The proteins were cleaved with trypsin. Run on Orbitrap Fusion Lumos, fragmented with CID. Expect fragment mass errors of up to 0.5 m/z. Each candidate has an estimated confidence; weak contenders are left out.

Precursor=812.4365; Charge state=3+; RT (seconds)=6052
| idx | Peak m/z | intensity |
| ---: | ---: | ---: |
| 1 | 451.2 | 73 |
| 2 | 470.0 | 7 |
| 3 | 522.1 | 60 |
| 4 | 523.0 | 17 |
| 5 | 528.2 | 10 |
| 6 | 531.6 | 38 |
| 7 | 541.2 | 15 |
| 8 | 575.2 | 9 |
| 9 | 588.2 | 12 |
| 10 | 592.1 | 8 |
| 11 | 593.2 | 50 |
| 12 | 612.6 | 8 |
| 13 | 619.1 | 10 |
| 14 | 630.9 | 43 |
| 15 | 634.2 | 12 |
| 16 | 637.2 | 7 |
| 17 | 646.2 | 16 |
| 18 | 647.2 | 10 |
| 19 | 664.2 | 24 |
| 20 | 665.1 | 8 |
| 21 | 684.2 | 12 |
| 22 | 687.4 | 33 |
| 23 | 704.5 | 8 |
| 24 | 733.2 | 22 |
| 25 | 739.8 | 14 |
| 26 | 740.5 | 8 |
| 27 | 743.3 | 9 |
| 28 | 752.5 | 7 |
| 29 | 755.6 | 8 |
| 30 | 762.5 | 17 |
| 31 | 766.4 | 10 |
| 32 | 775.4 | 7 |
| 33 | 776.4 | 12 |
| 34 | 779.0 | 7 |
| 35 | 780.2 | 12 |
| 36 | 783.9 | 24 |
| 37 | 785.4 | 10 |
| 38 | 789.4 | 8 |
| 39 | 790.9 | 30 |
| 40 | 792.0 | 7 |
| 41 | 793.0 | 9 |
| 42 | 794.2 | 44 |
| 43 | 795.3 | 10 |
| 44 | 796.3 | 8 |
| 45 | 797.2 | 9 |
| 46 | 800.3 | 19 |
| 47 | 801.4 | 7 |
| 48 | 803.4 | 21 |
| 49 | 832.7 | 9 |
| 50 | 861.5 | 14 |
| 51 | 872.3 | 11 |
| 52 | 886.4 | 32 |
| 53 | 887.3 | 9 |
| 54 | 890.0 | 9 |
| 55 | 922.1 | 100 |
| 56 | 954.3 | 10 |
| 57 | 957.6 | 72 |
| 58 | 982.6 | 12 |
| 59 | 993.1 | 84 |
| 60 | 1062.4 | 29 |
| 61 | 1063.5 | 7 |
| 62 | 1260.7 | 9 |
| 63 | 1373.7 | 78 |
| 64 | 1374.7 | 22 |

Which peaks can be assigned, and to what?
451.2 [y1], 522.1 [y2], 523.0 [y2 isotope], 531.6 [y7++], 575.2 [y3-H2O], 588.2 [y8++], 593.2 [y3], 630.9 [b9++], 634.2 [b3], 664.2 [y4], 665.1 [y4 isotope], 687.4 [b10++], 733.2 [b4], 775.4 [y11++], 886.4 [b13++], 922.1 [b14++], 957.6 [b15++], 993.1 [b16++], 1062.4 [y7], 1063.5 [y7 isotope], 1260.7 [b9], 1373.7 [b10], 1374.7 [b10 isotope]

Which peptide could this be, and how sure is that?
[+304.2071]-TLDVGPEDELPDWAAAK[+304.2071]
Certainty: 0.99

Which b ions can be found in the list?
b3, b4, b9, b10, b13, b14, b15 and b16.

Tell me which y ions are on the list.
y1, y2, y3, y4, y7, y8 and y11.

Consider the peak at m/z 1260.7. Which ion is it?
The ion observed at m/z 1260.7 is b9. It represents the first 9 residues (TLDVGPEDE), charge 1+.